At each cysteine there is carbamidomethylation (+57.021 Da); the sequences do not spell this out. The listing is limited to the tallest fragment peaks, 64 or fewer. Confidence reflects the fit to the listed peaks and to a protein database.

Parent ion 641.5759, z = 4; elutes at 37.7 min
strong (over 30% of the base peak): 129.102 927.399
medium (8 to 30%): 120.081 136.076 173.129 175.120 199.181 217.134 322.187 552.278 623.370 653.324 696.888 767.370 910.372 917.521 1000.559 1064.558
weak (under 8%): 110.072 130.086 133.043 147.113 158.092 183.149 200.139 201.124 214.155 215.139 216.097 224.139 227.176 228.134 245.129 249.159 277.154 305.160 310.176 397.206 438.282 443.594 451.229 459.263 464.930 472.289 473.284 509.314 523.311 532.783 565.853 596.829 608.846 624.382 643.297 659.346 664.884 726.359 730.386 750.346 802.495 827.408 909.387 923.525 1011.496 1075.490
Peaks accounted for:
m/z 927.399: y7
m/z 623.370: b12^2
m/z 696.888: b13^2
m/z 322.187: y2
m/z 767.370: y6
m/z 175.120: y1
m/z 552.278: y4
m/z 120.081: imm F
m/z 173.129: a2
m/z 653.324: y5
m/z 910.372: y7-NH3
m/z 201.124: b2
m/z 509.314: b10^2
m/z 133.043: imm C(cam)
m/z 565.853: b11^2
m/z 750.346: y6-NH3
m/z 438.282: int PLAR
m/z 451.229: y3
m/z 909.387: y7-H2O
m/z 472.289: b9-NH3^2
m/z 305.160: y2-NH3
m/z 464.930: b13^3
m/z 158.092: y1-NH3
Match: SLKPLARPPGLDM(ox)PFCNTTEFR
Probability correct: 99%
Other possibilities: none
Mods: oxidation on M13; Elemental formula: C113H179N31O33S2; Precursor error: +0.9 ppm

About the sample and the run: The sample is from Homo sapiens. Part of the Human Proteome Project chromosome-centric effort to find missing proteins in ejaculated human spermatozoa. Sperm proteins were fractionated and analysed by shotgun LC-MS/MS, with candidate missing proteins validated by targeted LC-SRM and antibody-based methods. Proteins were proteolysed with trypsin. Fragmented using HCD.